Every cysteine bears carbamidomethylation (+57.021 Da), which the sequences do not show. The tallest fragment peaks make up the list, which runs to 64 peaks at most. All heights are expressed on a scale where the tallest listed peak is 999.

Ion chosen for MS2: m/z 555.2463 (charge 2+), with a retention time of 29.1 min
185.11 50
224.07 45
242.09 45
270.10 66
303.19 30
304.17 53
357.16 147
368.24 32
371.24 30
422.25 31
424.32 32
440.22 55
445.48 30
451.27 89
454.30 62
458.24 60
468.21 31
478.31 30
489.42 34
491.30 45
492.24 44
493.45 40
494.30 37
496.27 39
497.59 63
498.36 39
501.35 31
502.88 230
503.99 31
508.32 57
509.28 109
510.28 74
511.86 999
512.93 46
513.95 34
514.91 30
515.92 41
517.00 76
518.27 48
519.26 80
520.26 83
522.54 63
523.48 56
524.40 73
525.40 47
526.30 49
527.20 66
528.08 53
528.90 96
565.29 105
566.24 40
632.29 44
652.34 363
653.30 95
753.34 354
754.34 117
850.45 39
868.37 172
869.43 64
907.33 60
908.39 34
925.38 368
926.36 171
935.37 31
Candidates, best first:
  SPGDTSNFER	99%
Mods: none
Molecular formula: C45H68N14O19
Calculated mass: 1108.4785 Da
Share of listed intensity explained: 65%
Backbone bonds with an ion: 9 of 9
Peak annotations:
| m/z | ion |
|---|---|
| 304.17 | y2 |
| 451.27 | y3 |
| 565.29 | y4 |
| 652.34 | y5 |
| 753.34 | y6 |
| 868.37 | y7 |
| 925.38 | y8 |
| 511.86 | y9(2+) |
| 185.11 | b2 |
| 242.09 | b3 |
| 357.16 | b4 |
| 458.24 | b5 |
| 935.37 | b9 |
| 850.45 | y7-H2O |
| 502.88 | y9-H2O(2+) |
| 224.07 | b3-H2O |
| 440.22 | b5-H2O |
| 527.20 | b6-H2O |
| 566.24 | y4+i |
| 653.30 | y5+i |
| 754.34 | y6+i |
| 869.43 | y7+i |
| 926.36 | y8+i |

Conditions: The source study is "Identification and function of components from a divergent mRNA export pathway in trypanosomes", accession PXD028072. Derived from Trypanosoma cruzi Dm28c. Sample details: strain: Dm28c; treatment: pull-down bait TcSub2. Digested with trypsin. MS/MS acquired on LTQ Orbitrap XL ETD. Fragment tolerance: 0.5 m/z.